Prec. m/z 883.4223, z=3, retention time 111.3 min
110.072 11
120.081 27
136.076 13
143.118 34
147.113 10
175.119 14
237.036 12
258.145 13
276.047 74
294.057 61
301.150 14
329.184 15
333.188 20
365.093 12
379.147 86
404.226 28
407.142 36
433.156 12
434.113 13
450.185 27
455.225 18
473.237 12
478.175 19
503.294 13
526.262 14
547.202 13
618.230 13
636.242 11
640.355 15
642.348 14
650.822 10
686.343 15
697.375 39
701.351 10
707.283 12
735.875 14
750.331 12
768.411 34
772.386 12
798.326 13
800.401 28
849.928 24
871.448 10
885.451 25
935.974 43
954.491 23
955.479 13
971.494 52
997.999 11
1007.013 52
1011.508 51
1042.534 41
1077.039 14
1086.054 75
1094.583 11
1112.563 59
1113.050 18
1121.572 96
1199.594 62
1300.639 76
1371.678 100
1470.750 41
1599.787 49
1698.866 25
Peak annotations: y(1) 175.119 | y(3) 333.188 | y(4) 404.226 | y(5) 503.294 | y(6) 640.355 | y(7) 697.375 | y(8) 768.411 | y(9) 954.491 | y(10) 1011.508 | y(11) 1112.563 | y(12) 1199.594 | y(13) 1300.639 | y(13)++ 650.822 | y(14) 1371.678 | y(14)++ 686.343 | y(15) 1470.750 | y(15)++ 735.875 | y(16) 1599.787 | y(16)++ 800.401 | y(17) 1698.866 | y(17)++ 849.928 | y(18)++ 885.451 | y(19)++ 935.974 | y(20)++ 971.494 | y(21)++ 1007.013 | y(22)++ 1042.534 | y(23)++ 1086.054 | y(24)++ 1121.572 | b(2) 237.036 | b(3) 294.057 | b(4) 407.142 | b(5) 478.175 | b(7) 636.242 | b(8) 707.283 | y(21)-H2O++ 997.999 | y(23)-H2O++ 1077.039 | y(24)-NH3++ 1113.050 | b(3)-H2O 276.047 | b(6)-H2O 547.202 | a(4) 379.147 | a(5) 450.185 | int(SGI) 258.145 | int(ASAA) 301.150 | int(SGIA) 329.184 | H immonium 110.072
Plausible peptides:
#1 C[Methylthio]SGIASAAATAVEVATSTGWAGHVAGTR [99%]
Modifications: methylthio (MMTS) blocking on C1
Precursor mass error: -1.2 ppm
Matched intensity: 85%
Cleavages seen: 25 of 27
Protein: Nicotinate-nucleotide pyrophosphorylase [carboxylating] (Qprt, Q5I0M2)
Residues: 111-138
Residues the ladder does not order: C1-S2, G26-T27

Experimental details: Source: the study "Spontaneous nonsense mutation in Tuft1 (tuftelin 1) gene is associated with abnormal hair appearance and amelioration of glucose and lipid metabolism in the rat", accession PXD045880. The origin of the sample is Rattus norvegicus. The study asks how a spontaneous nonsense mutation in the Tuft1 gene, found in the BXH6 recombinant inbred rat strain, affects glucose and lipid metabolism. Liver proteomes of four wild-type and four Tuft1 mutant BXH6 rats were compared by label-free DDA proteomics. Sample conditions: strain: BXH6 recombinant inbred; material: liver; genotype: Tuft1 nonsense mutant. Digested with trypsin. Spectra from Orbitrap Exploris 480, fragmentation method HCD.